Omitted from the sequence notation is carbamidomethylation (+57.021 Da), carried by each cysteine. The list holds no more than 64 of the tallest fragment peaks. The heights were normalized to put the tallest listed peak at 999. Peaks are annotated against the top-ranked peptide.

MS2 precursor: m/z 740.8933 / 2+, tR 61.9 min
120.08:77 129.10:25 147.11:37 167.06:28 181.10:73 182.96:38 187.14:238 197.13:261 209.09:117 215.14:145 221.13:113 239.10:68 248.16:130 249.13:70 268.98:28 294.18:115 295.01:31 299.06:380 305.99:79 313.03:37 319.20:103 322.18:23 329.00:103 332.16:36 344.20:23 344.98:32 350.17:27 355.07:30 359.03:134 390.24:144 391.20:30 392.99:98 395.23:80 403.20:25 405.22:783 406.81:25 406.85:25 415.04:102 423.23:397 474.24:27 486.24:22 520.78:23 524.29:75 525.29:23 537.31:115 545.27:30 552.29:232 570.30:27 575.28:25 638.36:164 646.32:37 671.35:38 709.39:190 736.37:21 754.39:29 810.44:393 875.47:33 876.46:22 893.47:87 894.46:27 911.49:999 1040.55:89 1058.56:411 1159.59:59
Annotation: y1 +K at 147.11, y2 +T at 248.16, y3 +A at 319.20, y4 +A at 390.24, y5 +F at 537.31, y6 +T at 638.36, y7 +A at 709.39, y8 +T at 810.44, y9 +T at 911.49, y10 +F at 1058.56, y11 +T at 1159.59, b2 +[Gln->pyro-Glu]-QP at 209.09, b3 +L at 322.18, b4 +T at 423.23, b5 +F at 570.30, b6 +T at 671.35, y1-H2O at 129.10, y9-H2O at 893.47, y9-NH3 at 894.46, y10-H2O at 1040.55, y10-H2O++ at 520.78, b4-H2O at 405.22, b5-H2O at 552.29, b7-H2O at 754.39, a2 at 181.10, a3 at 294.18, a4 at 395.23, LT-CO internal at 187.14, LT-H2O internal at 197.13, LT internal at 215.14, TF-CO internal at 221.13, TF internal at 249.13, TFT-H2O internal at 332.16, TFT internal at 350.17, ATFA internal at 391.20, imm(F) at 120.08
Sequences that fit:
1) [Gln->pyro-Glu]-QPLTFTTATFAATK, probability 99%
Mods: cyclisation to pyroglutamate on the N-terminus
Organism: Homo sapiens
Precursor neutral mass: 1479.772 Da

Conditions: Sample: Homo sapiens. Dissociation method: HCD.